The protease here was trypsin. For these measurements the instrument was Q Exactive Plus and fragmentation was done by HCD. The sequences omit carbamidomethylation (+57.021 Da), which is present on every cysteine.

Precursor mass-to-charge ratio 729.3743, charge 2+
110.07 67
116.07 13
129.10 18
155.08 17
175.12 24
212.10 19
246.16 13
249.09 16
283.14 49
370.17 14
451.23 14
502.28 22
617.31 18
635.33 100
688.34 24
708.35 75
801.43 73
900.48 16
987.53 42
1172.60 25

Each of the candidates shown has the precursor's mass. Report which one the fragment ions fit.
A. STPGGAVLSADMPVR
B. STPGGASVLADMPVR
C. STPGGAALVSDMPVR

Option B: STPGGASVLADMPVR. Matched b and y ions: 7 for A, 9 for B and 6 for C.

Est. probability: 0.99
Interpreted peaks: 155.08 (int PG), 175.12 (y1), 212.10 (int PGG), 283.14 (int PGGA), 370.17 (int PGGAS), 502.28 (y4), 617.31 (y5), 635.33 (y13++), 688.34 (y6), 801.43 (y7), 900.48 (y8), 987.53 (y9), 1172.60 (y12)